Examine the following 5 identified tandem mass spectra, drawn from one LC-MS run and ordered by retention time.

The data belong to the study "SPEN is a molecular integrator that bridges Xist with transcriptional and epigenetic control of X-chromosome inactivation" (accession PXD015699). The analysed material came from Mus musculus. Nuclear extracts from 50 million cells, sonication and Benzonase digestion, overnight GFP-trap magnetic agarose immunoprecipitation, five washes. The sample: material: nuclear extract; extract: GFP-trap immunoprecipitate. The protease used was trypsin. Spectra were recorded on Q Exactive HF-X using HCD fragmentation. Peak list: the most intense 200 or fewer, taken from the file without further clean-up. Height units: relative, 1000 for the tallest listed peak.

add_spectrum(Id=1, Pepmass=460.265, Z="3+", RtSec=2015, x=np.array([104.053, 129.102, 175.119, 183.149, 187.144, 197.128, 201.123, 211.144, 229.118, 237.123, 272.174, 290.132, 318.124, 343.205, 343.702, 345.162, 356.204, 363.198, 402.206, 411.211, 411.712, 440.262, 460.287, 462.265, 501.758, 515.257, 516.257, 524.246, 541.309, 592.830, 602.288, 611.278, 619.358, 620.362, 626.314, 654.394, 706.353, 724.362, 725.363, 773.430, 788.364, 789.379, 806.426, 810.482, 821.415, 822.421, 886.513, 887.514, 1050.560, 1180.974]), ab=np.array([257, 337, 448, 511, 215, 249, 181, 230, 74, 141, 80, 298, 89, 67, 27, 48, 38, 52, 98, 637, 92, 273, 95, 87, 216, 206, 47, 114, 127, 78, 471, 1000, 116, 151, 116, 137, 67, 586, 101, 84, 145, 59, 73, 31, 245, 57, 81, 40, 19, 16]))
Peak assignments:
| m/z | ion |
|---|---|
| 175.119 | y1 |
| 272.174 | y2 |
| 343.205 | y3 |
| 440.262 | y4 |
| 363.198 | y7^2 |
| 541.309 | b5 |
| 654.394 | b6 |
| 810.482 | b8 |
Hits:
#1 SRPTVLVGEPAPR (99%)
Modifications: none | Bonds covered: 7 of 12

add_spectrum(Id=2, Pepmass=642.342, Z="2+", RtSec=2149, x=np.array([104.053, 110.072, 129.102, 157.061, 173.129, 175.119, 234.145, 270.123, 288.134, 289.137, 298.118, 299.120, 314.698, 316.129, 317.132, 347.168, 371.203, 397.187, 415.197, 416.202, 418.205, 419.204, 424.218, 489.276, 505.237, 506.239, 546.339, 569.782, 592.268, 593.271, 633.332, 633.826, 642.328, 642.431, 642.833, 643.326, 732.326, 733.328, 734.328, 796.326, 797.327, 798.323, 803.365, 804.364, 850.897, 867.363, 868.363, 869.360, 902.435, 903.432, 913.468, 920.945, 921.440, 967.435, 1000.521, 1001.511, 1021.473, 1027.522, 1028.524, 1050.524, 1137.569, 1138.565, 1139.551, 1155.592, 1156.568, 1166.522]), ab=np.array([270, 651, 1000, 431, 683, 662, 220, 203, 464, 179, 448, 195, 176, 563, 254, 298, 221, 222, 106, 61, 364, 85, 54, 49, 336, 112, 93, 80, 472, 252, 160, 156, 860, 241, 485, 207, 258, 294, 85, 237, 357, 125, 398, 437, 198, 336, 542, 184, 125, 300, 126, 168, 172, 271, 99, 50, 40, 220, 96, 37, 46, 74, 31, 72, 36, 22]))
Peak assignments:
| m/z | ion |
|---|---|
| 234.145 | y2 |
| 371.203 | y3 |
| 1027.522 | y8 |
| 1155.592 | y9 |
| 913.468 | b7 |
| 1050.524 | b8 |
| 1137.569 | b9 |
| 129.102 | y1-18 |
| 1138.565 | y9-17 |
| 569.782 | y9-17^2 |
| 633.332 | precursor-18^2 |
| 110.072 | immonium H |
| 1028.524 | y8 isotope |
Hits:
#1 KQLEDWLHSK (90%)
Modifications: none | Bonds covered: 5 of 9

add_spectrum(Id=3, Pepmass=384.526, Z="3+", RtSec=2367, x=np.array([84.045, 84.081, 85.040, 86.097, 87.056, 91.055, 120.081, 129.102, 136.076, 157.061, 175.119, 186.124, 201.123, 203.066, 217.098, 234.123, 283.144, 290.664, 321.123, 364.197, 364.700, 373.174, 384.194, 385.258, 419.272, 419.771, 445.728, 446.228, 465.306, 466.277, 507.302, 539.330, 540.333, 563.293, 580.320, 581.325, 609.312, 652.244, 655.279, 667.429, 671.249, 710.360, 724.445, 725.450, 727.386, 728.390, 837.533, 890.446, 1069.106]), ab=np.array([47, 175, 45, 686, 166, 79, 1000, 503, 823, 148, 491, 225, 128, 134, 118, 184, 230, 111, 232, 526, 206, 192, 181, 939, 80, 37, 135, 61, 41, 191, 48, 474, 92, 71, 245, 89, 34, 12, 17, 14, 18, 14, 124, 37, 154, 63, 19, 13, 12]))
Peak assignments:
| m/z | ion |
|---|---|
| 175.119 | y1 |
| 466.277 | y3 |
| 580.320 | y4 |
| 290.664 | y4^2 |
| 727.386 | y5 |
| 364.197 | y5^2 |
| 890.446 | y6 |
| 445.728 | y6^2 |
| 563.293 | y4-17 |
| 710.360 | y5-17 |
| 87.056 | a1 |
| 234.123 | a2 |
| 84.081 | immonium K-17 |
| 120.081 | immonium F |
| 136.076 | immonium Y |
| 364.700 | y5^2 isotope |
| 446.228 | y6^2 isotope |
| 581.325 | y4 isotope |
| 728.390 | y5 isotope |
Hits:
#1 NFYFNYKR (99%)
Modifications: none | Bonds covered: 5 of 7

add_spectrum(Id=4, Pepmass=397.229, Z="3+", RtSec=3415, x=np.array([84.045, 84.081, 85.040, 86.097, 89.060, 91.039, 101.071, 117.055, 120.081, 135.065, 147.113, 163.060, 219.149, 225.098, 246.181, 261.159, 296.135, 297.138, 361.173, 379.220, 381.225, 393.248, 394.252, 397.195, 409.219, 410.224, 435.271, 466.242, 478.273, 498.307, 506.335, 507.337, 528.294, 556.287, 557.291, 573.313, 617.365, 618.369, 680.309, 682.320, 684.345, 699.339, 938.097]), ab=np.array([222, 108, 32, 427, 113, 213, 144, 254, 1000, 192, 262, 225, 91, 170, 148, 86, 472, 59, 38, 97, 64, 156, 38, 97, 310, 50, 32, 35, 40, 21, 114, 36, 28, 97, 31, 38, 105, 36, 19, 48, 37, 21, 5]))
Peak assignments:
| m/z | ion |
|---|---|
| 147.113 | y1 |
| 246.181 | y2 |
| 393.248 | y3 |
| 506.335 | y4 |
| 225.098 | b2 |
| 296.135 | b3 |
| 409.219 | b4 |
| 556.287 | b5 |
| 684.345 | b6 |
| 617.365 | y5-17 |
| 381.225 | a4 |
| 528.294 | a5 |
| 261.159 | internal IF |
| 84.045 | immonium Q-17 |
| 84.081 | immonium K-17 |
| 86.097 | immonium L/I |
| 101.071 | immonium Q |
| 120.081 | immonium F |
| 297.138 | b3 isotope |
| 394.252 | y3 isotope |
| 410.224 | b4 isotope |
| 507.337 | y4 isotope |
| 557.291 | b5 isotope |
| 618.369 | y5-17 isotope |
Hits:
#1 SHAIFQIFVK (99%)
Modifications: none | Bonds covered: 8 of 9

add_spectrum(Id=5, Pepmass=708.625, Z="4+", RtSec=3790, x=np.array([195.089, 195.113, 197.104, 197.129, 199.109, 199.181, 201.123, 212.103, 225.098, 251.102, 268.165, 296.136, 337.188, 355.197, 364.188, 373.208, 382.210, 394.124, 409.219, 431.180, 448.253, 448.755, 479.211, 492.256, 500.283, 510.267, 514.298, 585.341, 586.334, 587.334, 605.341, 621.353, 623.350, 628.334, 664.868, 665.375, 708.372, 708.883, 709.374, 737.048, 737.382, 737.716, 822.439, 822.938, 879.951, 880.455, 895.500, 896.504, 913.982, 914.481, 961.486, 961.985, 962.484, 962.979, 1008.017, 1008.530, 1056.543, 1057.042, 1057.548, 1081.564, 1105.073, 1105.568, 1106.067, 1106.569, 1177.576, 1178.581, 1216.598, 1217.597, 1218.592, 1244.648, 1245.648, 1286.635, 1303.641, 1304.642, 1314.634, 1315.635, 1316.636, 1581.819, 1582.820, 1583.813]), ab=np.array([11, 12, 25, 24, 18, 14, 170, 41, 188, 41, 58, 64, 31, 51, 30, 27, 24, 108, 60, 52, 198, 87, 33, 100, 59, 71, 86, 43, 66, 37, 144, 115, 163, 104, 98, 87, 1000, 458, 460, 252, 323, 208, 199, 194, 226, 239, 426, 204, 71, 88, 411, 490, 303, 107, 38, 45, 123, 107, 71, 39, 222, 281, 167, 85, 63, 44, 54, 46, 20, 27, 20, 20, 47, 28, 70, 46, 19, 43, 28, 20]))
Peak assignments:
| m/z | ion |
|---|---|
| 514.298 | y4 |
| 895.500 | y8 |
| 448.253 | y8^2 |
| 1581.819 | y14 |
| 1008.017 | y19^2 |
| 1056.543 | y20^2 |
| 1105.073 | y21^2 |
| 737.048 | y21^3 |
| 225.098 | b2 |
| 296.136 | b3 |
| 409.219 | b4 |
| 510.267 | b5 |
| 623.350 | b6 |
| 492.256 | b5-18 |
| 605.341 | b6-18 |
| 197.104 | a2 |
| 195.113 | internal PP |
| 212.103 | internal NP |
| 268.165 | internal PGL |
| 337.188 | internal PPAA |
| 373.208 | internal SALT |
| 382.210 | internal PGLN |
| 448.755 | y8^2 isotope |
| 737.382 | y21^3 isotope |
| 737.716 | y21^3 2nd isotope |
| 896.504 | y8 isotope |
| 1057.042 | y20^2 isotope |
| 1057.548 | y20^2 2nd isotope |
| 1105.568 | y21^2 isotope |
| 1106.067 | y21^2 2nd isotope |
| 1106.569 | y21^2 3rd isotope |
| 1582.820 | y14 isotope |
| 1583.813 | y14 2nd isotope |
Hits:
#1 HSALTIPPAAGPHPFASFHPGLNPLER (90%)
Modifications: none | Bonds covered: 10 of 26